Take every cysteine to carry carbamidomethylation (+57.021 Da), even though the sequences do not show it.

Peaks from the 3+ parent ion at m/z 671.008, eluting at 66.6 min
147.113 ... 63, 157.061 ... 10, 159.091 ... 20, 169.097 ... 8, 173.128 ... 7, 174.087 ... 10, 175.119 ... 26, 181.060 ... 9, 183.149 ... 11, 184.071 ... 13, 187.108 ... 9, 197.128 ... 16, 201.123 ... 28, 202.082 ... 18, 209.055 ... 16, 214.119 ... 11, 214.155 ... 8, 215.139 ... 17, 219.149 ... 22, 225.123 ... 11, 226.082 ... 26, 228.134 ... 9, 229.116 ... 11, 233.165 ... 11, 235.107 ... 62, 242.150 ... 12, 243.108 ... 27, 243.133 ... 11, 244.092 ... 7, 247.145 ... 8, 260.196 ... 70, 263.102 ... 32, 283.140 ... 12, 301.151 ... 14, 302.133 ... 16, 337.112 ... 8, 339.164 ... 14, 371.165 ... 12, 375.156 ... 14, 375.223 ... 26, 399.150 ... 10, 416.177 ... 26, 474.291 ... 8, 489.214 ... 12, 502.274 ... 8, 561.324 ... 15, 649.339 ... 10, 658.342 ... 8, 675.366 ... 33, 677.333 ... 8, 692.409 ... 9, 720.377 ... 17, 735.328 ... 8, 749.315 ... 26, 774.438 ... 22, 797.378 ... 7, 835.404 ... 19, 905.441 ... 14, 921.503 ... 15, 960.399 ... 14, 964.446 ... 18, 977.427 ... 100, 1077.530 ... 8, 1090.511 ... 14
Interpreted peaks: {"y1": 147.11, "int(SV-H2O)": 169.10, "int(NS-CO)": 174.09, "int(NS-H2O)": 184.07, "int(SV)": 187.11, "int(LD-CO)": 201.12, "int(NS)": 202.08, "int(VN)": 214.12, "int(QL-CO)": 214.16, "int(FV-CO)": 219.15, "b2-NH3": 226.08, "int(LD)": 229.12, "int(QL)": 242.15, "b2": 243.11, "int(FV)": 247.15, "y2": 260.20, "int(VNS-H2O)": 283.14, "int(VNS)": 301.15, "int(SVD)": 302.13, "b3": 371.17, "y3": 375.22, "int(NSVD)": 416.18, "y4": 474.29, "y5": 561.32, "y6-NH3": 658.34, "y6": 675.37, "b6": 749.32, "y7": 774.44, "y8": 921.50, "b8-NH3": 960.40, "b8": 977.43, "b9": 1090.51}
Best match: NQQLQDLDLFVNSVDLK, carrying a sodium ion in place of a proton (+21.982 Da) at an undetermined site [0.45] or NQQLQDLDIFVNSVDIK with a sodium ion in place of a proton (+21.982 Da); the site is not settled [0.45]

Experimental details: Peptides were produced with trypsin as the protease. Peptide fragmentation: HCD.